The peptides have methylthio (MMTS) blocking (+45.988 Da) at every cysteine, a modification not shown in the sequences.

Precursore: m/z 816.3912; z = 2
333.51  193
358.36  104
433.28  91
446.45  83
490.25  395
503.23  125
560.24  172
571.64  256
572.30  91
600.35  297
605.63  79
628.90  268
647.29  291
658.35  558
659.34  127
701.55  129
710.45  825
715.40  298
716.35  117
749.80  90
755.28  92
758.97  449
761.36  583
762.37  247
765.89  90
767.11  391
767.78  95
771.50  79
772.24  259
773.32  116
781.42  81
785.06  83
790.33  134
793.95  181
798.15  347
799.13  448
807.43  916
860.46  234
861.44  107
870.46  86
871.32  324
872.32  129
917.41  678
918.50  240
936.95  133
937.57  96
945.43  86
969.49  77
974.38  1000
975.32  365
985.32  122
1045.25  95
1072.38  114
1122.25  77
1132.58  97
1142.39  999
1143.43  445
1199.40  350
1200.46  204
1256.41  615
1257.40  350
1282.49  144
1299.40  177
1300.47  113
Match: DPYGGPAGGVNSGGIGTR
Confidence: 99%
Molecular formula: C68H106N22O25
Intensity explained: 80%
Protein: ERC protein 2 (BEMITA_LOCUS10832, A0A9P0AI73)
Protein positions: 4-21
Interpreted peaks:
333.51  193 <?>
358.36  104 <?>
433.28  91 <b4+>
446.45  83 <y4+>
490.25  395 <b5+>
503.23  125 <y5+>
560.24  172 <y6+>
571.64  256 <y13++>
572.30  91 <?>
600.35  297 <y14++>
605.63  79 <?>
628.90  268 <y15++>
647.29  291 <y7+>
658.35  558 <b7+>
659.34  127 <b7+ M+1>
701.55  129 <?>
710.45  825 <y16++>
715.40  298 <b8+>
716.35  117 <b8+ M+1>
749.80  90 <?>
755.28  92 <?>
758.97  449 <y17++>
761.36  583 <y8+>
762.37  247 <y8+ M+1>
765.89  90 <?>
767.11  391 <?>
767.78  95 <?>
771.50  79 <?>
772.24  259 <b9+>
773.32  116 <b9+ M+1>
781.42  81 <?>
785.06  83 <?>
790.33  134 <?>
793.95  181 <?>
798.15  347 <?>
799.13  448 <?>
807.43  916 <prec-H2O++>
860.46  234 <y9+>
861.44  107 <y9+ M+1>
870.46  86 <?>
871.32  324 <b10+>
872.32  129 <b10+ M+1>
917.41  678 <y10+>
918.50  240 <y10+ M+1>
936.95  133 <?>
937.57  96 <?>
945.43  86 <?>
969.49  77 <?>
974.38  1000 <y11+>
975.32  365 <y11+ M+1>
985.32  122 <b11+>
1045.25  95 <y12+>
1072.38  114 <b12+>
1122.25  77 <?>
1132.58  97 <?>
1142.39  999 <y13+>
1143.43  445 <y13+ M+1>
1199.40  350 <y14+>
1200.46  204 <y14+ M+1>
1256.41  615 <y15+>
1257.40  350 <y15+ M+1>
1282.49  144 <b15-NH3+>
1299.40  177 <b15+>
1300.47  113 <b15+ M+1>

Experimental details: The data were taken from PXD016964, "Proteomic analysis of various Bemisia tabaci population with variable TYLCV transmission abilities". The biological material was derived from Bemisia tabaci. Adults ground in liquid nitrogen, TCA-acetone precipitation, urea solubilisation, DTT reduction, MMTS blocking, trypsin digestion, SPE desalting; nanoLC C18 on LTQ Orbitrap Velos, top-10 DDA, triplicate injections with blanks. Experimental condition: material: whole adult insects; medium: cotton seedlings. The proteins underwent trypsin digestion. Mass spectrometer: LTQ Orbitrap Velos. Expect fragment mass errors of up to 0.5 m/z.